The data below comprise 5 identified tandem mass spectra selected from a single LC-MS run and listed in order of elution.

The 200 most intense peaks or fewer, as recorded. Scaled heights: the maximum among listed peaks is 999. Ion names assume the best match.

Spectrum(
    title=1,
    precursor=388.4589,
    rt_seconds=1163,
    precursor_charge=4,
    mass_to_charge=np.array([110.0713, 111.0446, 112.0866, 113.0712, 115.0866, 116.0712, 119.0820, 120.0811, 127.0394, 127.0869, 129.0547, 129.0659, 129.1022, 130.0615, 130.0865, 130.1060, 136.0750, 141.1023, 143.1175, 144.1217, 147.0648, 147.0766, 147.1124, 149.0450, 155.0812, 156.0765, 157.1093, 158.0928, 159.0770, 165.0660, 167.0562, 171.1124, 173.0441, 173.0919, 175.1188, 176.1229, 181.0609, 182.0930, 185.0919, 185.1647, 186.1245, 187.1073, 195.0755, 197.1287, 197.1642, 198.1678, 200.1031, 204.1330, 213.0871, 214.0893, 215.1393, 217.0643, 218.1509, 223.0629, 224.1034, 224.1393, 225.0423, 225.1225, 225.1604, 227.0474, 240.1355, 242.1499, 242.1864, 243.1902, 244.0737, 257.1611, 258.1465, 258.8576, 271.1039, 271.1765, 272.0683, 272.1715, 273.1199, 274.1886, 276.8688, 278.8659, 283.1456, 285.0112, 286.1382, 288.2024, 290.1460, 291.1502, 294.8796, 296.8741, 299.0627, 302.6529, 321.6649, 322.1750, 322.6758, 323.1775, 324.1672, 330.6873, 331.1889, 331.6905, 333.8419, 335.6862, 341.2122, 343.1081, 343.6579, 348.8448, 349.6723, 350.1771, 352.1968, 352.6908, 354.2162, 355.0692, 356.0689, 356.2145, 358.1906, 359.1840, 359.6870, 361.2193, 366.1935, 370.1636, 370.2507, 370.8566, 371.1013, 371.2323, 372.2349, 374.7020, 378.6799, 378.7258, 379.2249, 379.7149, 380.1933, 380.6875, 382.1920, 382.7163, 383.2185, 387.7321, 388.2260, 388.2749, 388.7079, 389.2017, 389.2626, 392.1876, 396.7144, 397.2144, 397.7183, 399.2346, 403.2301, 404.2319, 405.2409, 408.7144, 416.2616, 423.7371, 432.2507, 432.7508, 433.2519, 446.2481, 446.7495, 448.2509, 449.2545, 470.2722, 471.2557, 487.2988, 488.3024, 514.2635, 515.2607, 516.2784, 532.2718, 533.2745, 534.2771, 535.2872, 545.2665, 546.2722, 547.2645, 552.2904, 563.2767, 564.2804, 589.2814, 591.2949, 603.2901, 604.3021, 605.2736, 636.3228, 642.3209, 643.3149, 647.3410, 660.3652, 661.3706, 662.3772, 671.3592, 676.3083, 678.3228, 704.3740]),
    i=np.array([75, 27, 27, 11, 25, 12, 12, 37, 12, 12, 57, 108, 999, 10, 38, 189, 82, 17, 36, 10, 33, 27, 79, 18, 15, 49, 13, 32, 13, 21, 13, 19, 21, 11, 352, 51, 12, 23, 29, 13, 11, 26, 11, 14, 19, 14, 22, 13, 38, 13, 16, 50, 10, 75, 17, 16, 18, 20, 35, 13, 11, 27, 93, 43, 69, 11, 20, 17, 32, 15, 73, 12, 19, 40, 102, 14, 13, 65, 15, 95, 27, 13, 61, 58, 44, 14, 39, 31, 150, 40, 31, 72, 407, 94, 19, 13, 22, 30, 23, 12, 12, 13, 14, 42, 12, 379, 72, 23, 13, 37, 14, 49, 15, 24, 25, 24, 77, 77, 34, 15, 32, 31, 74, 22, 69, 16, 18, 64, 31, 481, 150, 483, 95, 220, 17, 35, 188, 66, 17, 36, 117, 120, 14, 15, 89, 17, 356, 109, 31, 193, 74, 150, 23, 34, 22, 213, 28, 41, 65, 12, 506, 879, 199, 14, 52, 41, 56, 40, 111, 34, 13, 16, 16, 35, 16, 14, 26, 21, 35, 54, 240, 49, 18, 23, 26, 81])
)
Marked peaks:
ion	m/z
imm(H)	110.0713
imm(R-NH3)	112.0866
y1-H2O	157.1093
y1-NH3	158.0928
y1	175.1188
y1 iso1	176.1229
y2-NH3	257.1611
y2	274.1886
y6-H2O²⁺	321.6649
y3	361.2193
b7²⁺	396.7144
b7²⁺ iso1	397.2144
b7²⁺ iso2	397.7183
y8²⁺	408.7144
b8²⁺	446.2481
b8²⁺ iso1	446.7495
y4	448.2509
y4 iso1	449.2545
y5-H2O	545.2665
b10²⁺	552.2904
y5	563.2767
y5 iso1	564.2804
y6-H2O	642.3209
Sequence: RHRPSTGVPDSSVR (secure, 99%)
Observed mass: 1549.806 Da

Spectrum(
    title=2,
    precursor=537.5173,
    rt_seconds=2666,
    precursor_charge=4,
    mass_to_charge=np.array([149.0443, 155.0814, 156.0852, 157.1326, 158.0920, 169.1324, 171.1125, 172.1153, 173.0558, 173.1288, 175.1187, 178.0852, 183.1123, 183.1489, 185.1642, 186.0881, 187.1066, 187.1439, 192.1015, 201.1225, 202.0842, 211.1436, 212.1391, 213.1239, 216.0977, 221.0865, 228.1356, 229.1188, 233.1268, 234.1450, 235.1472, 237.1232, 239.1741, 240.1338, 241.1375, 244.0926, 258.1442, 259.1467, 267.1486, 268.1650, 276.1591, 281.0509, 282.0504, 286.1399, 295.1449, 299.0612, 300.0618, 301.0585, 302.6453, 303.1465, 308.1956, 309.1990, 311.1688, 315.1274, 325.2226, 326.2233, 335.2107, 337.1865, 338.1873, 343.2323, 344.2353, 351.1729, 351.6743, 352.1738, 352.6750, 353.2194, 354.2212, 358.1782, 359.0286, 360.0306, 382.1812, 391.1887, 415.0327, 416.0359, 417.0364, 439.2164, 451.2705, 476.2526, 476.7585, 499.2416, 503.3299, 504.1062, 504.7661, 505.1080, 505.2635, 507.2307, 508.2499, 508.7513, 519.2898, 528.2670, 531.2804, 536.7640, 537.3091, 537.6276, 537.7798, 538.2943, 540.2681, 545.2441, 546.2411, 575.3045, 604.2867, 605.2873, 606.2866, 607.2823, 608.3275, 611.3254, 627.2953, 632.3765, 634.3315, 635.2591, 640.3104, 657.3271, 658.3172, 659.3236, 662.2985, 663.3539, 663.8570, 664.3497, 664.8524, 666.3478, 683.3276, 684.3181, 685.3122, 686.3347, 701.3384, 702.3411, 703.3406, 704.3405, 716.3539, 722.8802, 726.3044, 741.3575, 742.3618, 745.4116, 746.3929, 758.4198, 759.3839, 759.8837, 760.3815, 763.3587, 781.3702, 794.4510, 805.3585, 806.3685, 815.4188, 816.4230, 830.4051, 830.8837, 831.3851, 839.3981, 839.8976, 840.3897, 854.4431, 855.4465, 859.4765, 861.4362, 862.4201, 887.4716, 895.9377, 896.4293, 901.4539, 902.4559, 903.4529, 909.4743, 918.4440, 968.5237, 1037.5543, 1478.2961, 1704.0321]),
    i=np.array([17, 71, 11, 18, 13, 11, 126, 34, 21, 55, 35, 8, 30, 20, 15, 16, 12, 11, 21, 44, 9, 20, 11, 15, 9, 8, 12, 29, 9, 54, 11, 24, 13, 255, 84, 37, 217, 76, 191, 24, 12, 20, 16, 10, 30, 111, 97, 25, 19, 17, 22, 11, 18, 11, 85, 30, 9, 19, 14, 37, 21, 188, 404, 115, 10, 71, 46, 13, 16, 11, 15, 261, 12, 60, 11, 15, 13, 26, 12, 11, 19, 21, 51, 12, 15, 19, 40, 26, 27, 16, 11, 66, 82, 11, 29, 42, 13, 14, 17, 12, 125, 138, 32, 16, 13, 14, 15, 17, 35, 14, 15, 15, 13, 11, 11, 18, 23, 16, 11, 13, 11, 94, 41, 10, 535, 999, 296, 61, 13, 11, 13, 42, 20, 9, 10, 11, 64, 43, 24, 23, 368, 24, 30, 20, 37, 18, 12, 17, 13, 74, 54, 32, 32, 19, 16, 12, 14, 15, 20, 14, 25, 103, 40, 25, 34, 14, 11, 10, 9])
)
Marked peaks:
ion	m/z
y1-NH3	158.0920
y1	175.1187
a2	201.1225
b2	229.1188
a3	258.1442
a3 iso1	259.1467
b3	286.1399
y3	451.2705
y8²⁺	519.2898
y9-NH3²⁺	575.3045
y10²⁺	634.3315
y16³⁺	640.3104
b17³⁺	658.3172
y5	666.3478
p³⁺	716.3539
b13²⁺	741.3575
y12²⁺	759.3839
y12²⁺ iso1	759.8837
y12²⁺ iso2	760.3815
y6	794.4510
y13-H2O²⁺	830.4051
y13-NH3²⁺	830.8837
y13-NH3²⁺ iso1	831.3851
y13²⁺	839.3981
y13²⁺ iso1	839.8976
y14²⁺	895.9377
y7	909.4743
y8	1037.5543
Sequence: LDGALC[+57.0215]SYTEKDKQSYLR (probable, 90%)
Observed mass: 2146.040 Da
Probably mixed in: FFPGSTYEK [z=2] - b2 295.1449, y3 439.2164, y4 540.2681, y5 627.2953, y6 684.3181, y7 781.3702

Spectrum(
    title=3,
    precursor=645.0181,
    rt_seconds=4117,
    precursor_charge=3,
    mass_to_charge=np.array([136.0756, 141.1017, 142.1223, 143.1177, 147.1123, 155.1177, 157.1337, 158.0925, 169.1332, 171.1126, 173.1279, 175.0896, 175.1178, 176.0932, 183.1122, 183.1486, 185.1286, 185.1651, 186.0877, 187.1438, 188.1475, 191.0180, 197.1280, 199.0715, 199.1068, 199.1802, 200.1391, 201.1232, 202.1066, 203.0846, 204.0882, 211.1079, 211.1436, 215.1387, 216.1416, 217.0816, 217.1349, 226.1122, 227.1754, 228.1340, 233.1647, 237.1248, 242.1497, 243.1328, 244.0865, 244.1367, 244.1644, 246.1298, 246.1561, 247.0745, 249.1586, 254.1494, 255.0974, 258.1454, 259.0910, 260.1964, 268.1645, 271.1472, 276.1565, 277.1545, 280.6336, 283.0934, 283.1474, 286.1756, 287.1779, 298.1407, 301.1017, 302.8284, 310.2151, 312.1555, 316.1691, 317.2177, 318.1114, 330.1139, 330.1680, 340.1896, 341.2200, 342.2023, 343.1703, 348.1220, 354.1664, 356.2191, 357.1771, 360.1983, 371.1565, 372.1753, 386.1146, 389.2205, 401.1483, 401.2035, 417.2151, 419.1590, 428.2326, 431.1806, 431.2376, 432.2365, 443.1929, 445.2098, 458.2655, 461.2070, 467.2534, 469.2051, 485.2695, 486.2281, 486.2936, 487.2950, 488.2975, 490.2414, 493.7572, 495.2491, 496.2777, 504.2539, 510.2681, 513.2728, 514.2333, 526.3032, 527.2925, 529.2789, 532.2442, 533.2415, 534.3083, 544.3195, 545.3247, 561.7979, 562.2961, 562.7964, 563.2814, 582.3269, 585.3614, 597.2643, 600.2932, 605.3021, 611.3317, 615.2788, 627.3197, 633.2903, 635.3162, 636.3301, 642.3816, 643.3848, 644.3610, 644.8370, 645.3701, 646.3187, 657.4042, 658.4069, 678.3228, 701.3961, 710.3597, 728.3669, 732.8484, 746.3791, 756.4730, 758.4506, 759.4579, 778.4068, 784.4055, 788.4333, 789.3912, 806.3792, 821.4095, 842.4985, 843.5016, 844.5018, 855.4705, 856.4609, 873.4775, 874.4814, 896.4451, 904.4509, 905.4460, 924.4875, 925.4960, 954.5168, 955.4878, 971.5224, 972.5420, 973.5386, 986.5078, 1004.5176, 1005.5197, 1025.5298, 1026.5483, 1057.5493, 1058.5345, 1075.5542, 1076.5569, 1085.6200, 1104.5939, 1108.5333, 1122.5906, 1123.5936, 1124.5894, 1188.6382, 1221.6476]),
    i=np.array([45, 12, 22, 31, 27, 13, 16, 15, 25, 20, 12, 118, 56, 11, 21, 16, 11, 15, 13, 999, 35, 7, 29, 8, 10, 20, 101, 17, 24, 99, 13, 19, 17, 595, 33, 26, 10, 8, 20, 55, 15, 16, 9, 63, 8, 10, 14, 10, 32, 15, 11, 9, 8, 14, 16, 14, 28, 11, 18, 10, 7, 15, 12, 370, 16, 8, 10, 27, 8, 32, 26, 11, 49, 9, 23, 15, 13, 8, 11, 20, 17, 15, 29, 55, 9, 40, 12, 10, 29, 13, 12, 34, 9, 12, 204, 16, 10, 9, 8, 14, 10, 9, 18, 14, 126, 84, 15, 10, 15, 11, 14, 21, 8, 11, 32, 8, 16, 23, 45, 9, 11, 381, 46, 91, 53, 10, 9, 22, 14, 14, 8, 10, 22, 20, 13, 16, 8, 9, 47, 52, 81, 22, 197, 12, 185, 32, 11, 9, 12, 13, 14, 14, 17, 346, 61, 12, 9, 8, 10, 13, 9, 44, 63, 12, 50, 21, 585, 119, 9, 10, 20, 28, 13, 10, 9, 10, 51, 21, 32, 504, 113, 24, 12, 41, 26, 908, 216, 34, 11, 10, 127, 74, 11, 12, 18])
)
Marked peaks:
ion	m/z
y1	147.1123
a2	200.1391
y2-NH3	201.1232
b2-NH3	211.1079
b2	228.1340
y3	317.2177
b3	357.1771
y10²⁺	513.2728
y11²⁺	561.7979
y11²⁺ iso1	562.2961
y11²⁺ iso2	562.7964
y5	582.3269
y12²⁺	611.3317
y9	924.4875
y9 iso1	925.4960
y10	1025.5298
y11-H2O	1104.5939
y11	1122.5906
y11 iso1	1123.5936
y11 iso2	1124.5894
y12	1221.6476
Sequence: NLEELLVPTGDGIHQVAK (probable, 90%)
Observed mass: 1932.032 Da

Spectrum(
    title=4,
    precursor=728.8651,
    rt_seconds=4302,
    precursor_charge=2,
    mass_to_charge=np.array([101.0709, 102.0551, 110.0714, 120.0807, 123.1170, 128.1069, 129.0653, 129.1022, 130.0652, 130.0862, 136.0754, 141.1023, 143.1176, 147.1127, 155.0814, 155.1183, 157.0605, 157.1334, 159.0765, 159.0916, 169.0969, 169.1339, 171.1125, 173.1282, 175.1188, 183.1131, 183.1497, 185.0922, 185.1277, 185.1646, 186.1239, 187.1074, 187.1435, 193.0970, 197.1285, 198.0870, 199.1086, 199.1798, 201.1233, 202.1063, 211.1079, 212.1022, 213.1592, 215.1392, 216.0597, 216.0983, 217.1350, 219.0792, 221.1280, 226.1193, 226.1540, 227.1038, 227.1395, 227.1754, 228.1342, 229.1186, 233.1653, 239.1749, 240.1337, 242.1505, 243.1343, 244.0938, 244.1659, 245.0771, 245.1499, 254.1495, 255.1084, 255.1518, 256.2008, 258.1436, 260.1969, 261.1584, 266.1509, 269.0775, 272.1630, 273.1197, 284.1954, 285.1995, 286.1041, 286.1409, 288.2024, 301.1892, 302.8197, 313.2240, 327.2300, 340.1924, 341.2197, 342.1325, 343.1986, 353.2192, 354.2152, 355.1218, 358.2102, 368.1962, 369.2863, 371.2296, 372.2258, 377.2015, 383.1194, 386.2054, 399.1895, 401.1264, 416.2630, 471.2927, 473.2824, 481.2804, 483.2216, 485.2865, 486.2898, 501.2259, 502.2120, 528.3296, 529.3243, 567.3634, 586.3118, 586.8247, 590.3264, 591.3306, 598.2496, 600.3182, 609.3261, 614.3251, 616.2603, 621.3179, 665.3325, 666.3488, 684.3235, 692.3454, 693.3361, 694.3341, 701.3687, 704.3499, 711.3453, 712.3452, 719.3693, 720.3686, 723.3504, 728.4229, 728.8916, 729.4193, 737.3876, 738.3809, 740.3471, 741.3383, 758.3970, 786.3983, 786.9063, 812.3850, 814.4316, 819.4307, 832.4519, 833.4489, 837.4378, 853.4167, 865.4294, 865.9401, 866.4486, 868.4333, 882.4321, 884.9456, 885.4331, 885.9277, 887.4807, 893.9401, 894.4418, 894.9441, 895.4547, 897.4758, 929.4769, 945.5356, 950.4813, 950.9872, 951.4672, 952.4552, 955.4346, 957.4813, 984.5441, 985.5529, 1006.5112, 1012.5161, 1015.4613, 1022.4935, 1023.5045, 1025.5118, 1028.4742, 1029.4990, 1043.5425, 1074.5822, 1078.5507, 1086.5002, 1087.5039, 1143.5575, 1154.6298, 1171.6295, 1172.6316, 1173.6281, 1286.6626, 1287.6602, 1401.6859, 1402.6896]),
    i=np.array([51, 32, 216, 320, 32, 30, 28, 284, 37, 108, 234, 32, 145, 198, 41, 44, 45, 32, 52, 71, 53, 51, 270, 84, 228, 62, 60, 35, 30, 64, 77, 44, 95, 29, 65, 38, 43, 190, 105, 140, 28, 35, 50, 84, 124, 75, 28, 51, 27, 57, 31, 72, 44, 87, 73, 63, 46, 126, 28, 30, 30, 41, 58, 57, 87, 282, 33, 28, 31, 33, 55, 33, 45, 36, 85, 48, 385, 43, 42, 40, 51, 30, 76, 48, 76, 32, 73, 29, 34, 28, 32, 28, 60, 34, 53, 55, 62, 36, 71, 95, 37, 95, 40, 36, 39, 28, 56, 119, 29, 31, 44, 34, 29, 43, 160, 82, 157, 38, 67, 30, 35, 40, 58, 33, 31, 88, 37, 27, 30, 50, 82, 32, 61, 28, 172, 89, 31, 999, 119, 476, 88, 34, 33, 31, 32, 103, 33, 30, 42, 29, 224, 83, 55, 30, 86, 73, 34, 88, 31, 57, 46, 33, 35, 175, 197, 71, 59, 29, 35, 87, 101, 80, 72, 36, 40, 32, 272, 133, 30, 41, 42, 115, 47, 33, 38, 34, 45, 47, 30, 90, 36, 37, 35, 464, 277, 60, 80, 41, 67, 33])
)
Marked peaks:
ion	m/z
imm(F)	120.0807
y1-H2O	129.1022
y1-NH3	130.0862
y1	147.1127
b2	159.0765
a3	244.1659
b3-H2O	254.1495
b3-H2O iso1	255.1518
y2	260.1969
b3	272.1630
b4-H2O	353.2192
b4	371.2296
y5	609.3261
y6	666.3488
y13²⁺	693.3361
y7-H2O	719.3693
y7-H2O iso1	720.3686
y7	737.3876
y8	868.4333
y9-CH4SO	951.4672
y9	1015.4613
y10	1086.5002
y10 iso1	1087.5039
Sequence: ASLVAM[+15.9949]MAGSDFIK (probable, 95%)
Observed mass: 1455.716 Da
Probably mixed in: IGIIGGTGLDDPEILEGRTEK [z=3] - b2 171.1125, b3 284.1954, y3 377.2015, y5 590.3264, y7 832.4519, y8 945.5356, y9 1074.5822, y10 1171.6295, y11 1286.6626, y12 1401.6859

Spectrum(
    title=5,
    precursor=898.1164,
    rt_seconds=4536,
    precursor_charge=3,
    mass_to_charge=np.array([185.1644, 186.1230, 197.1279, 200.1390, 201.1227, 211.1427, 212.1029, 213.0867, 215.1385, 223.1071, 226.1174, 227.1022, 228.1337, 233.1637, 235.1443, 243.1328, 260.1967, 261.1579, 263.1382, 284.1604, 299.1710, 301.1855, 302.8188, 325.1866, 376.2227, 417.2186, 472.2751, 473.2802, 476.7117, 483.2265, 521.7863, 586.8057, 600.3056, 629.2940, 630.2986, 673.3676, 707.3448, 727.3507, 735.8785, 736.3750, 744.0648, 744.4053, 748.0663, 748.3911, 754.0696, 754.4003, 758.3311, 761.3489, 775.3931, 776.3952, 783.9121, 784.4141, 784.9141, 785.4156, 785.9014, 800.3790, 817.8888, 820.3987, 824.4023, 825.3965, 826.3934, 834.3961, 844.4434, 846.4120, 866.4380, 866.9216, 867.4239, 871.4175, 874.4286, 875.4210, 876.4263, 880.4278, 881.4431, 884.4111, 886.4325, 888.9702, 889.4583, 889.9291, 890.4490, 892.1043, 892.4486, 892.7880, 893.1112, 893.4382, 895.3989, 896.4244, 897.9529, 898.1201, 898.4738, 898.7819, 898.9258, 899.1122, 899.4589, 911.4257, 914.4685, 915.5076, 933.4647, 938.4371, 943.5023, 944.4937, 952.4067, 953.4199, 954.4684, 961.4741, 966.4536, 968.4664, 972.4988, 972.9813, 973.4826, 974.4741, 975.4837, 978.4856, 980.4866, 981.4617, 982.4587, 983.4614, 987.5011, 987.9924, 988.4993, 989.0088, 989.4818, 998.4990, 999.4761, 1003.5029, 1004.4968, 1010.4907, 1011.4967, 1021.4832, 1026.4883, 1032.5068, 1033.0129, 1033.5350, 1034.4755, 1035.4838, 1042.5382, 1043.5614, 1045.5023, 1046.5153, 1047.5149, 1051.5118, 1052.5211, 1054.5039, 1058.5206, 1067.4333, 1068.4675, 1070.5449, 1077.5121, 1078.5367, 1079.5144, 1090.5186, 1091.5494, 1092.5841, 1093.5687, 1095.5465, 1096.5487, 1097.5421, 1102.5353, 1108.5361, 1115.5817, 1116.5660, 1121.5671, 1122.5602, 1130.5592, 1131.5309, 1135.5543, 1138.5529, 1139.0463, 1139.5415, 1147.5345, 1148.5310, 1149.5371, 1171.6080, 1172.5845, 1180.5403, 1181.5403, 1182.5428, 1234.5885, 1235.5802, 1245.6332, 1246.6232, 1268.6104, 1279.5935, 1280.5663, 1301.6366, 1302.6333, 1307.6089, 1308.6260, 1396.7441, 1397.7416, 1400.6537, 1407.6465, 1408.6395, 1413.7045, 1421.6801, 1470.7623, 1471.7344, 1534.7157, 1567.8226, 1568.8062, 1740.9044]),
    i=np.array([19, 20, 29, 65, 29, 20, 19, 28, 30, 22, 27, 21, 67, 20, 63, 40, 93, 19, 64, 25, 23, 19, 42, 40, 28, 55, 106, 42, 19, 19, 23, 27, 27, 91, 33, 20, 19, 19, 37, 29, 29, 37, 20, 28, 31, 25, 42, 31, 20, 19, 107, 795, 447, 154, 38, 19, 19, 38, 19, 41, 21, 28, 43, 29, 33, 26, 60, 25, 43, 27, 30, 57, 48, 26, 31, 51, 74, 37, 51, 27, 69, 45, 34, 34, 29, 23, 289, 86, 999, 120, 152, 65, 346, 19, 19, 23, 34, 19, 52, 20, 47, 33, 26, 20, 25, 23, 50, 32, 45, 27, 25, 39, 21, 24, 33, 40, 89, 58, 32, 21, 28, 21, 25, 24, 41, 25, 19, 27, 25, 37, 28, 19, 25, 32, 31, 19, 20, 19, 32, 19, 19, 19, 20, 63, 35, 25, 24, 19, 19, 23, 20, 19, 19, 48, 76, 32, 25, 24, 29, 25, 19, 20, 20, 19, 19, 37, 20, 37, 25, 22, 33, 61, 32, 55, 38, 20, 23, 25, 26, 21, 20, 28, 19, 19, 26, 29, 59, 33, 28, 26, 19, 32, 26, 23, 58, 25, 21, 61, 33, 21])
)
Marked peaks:
ion	m/z
y4	417.2186
y9²⁺	476.7117
b9²⁺	521.7863
b5	600.3056
y6	629.2940
y6 iso1	630.2986
b13-NH3²⁺	748.3911
y7	758.3311
y14²⁺	761.3489
b7	844.4434
y16-NH3²⁺	866.9216
y16²⁺	875.4210
b16-H2O²⁺	890.4490
p-H2O³⁺	892.1043
p-NH3³⁺	892.4486
p-NH3³⁺ iso1	892.7880
y8	895.3989
b8	943.5023
y9	952.4067
y18-H2O²⁺	989.4818
y18²⁺	998.4990
b18²⁺	1032.5068
b18²⁺ iso1	1033.0129
y10	1067.4333
b20²⁺	1138.5529
b20²⁺ iso1	1139.0463
b20²⁺ iso2	1139.5415
b10	1171.6080
y11	1180.5403
y11 iso1	1181.5403
y11 iso2	1182.5428
y23²⁺	1268.6104
y12	1279.5935
y13	1408.6395
b12	1413.7045
b15	1740.9044
Sequence: RDVQTPFVVELEVLDGHEPDGGQR (secure, 99%)
Observed mass: 2691.327 Da

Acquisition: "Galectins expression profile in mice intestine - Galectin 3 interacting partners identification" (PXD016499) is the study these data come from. The sample was taken from Mus musculus. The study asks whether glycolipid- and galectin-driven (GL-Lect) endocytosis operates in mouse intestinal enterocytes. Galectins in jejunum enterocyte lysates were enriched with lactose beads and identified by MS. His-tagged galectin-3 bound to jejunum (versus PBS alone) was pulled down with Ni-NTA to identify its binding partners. The sample: strain: C57BL/6; material: jejunum enterocytes. Digested with trypsin. Fragmentation by HCD.